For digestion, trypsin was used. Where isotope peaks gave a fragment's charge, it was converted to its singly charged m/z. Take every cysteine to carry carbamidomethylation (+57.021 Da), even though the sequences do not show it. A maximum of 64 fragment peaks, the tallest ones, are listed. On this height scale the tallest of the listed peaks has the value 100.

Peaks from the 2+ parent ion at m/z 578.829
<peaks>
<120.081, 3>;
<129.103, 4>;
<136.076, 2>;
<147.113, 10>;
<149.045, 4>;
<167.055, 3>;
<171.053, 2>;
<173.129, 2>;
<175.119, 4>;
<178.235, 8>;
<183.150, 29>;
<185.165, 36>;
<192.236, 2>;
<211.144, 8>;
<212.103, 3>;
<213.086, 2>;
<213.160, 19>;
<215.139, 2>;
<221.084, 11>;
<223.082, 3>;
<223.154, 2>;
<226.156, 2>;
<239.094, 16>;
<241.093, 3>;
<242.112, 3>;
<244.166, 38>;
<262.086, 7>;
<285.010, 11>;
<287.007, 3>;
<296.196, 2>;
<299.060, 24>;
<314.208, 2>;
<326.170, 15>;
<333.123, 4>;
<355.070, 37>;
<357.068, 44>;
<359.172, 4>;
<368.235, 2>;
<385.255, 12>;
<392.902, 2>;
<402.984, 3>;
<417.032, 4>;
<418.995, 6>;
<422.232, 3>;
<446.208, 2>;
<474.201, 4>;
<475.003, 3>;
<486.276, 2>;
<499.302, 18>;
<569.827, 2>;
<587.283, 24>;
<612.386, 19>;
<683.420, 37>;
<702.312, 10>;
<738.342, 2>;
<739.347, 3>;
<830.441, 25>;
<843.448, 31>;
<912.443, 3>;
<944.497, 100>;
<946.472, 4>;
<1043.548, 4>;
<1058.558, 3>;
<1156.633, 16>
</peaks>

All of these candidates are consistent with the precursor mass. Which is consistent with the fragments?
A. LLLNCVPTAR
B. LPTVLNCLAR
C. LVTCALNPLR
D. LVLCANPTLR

(C)

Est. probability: 99%
Explained peaks:
y1 175.119
internal PL-CO 183.150
a2 185.165
internal PL 211.144
internal NP 212.103
b2 213.160
internal TC 262.086
b3-H2O 296.196
b3 314.208
internal TCA 333.123
y3-NH3 368.235
y3 385.255
y7++ 422.232
internal TCAL 446.208
y4 499.302
p-H2O++ 569.827
y5 612.386
y6 683.420
y7 843.448
y8 944.497